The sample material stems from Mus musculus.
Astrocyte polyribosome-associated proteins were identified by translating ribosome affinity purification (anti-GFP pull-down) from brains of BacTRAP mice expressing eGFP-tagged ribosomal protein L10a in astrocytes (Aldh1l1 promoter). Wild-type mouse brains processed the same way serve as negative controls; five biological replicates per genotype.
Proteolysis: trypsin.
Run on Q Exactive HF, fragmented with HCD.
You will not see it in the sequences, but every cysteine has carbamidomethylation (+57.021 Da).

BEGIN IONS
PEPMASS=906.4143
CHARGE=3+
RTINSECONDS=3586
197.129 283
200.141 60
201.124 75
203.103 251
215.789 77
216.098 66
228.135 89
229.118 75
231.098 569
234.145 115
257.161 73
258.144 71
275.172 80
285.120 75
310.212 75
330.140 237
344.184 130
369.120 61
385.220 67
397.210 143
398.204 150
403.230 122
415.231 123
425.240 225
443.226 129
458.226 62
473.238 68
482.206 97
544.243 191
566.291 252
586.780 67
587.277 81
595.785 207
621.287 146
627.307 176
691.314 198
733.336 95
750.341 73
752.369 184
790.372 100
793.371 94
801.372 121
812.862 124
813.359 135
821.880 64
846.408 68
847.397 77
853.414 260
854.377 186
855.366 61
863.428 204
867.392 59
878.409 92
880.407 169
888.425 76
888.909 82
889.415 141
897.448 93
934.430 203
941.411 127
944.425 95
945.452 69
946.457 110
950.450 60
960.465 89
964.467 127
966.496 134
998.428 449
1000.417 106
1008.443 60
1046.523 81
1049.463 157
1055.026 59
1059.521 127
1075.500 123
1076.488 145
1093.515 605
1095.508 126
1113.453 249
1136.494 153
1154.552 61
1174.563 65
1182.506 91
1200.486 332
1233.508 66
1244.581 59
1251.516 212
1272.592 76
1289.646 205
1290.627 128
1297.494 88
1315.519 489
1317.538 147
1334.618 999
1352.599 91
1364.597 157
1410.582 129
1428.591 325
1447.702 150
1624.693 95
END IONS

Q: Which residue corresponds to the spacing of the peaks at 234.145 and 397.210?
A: gap=163.065; residue=tyrosine (Y); residue mass=163.063

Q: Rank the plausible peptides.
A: {"TELNYKNTEPVLDSDGSYFM(ox)YSK": "99%"}

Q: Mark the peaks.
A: 197.13 is int PV, 200.14 is int LN-CO, 201.12 is int LD-CO, 203.10 is a(2), 216.10 is int NT, 228.14 is int LN, 229.12 is int LD, 231.10 is b(2), 234.15 is y(2), 310.21 is int PVL, 344.18 is b(3), 397.21 is y(3), 425.24 is int PVLD, 458.23 is b(4), 473.24 is int KNTE, 544.24 is y(4), 586.78 is b(10)-H2O 2+, 587.28 is b(10)-NH3 2+, 595.79 is b(10) 2+, 621.29 is b(5), 691.31 is y(5), 790.37 is y(6)-CH4SO, 812.86 is y(14) 2+, 813.36 is y(14) 2+ isotope, 846.41 is b(7)-NH3, 854.38 is y(6), 863.43 is b(7), 880.41 is b(16)-NH3 2+, 888.91 is b(16) 2+, 889.42 is b(16) 2+ isotope, 934.43 is y(8)-CH4SO, 941.41 is y(7), 946.46 is b(8)-H2O, 964.47 is b(8), 998.43 is y(8), 1049.46 is y(9)-CH4SO, 1075.50 is b(9)-H2O, 1076.49 is b(9)-NH3, 1093.52 is b(9), 1113.45 is y(9), 1136.49 is y(10)-CH4SO, 1200.49 is y(10), 1251.52 is y(11)-CH4SO, 1272.59 is b(11)-NH3, 1289.65 is b(11), 1297.49 is y(11)-H2O, 1315.52 is y(11), 1364.60 is y(12)-CH4SO, 1410.58 is y(12)-H2O, 1428.59 is y(12), 1624.69 is y(14)

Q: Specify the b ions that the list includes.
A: b2, b3, b4, b5, b7, b8, b9, b10, b11 and b16.

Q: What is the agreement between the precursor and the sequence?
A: The expected m/z is 906.4144, making the error -0.1 ppm.

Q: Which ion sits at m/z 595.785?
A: m/z: 595.785 | Ion: b(10) 2+ | Description: the first 10 residues (TELNYKNTEP), charge 2+

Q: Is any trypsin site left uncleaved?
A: Uncut after K6; total 1.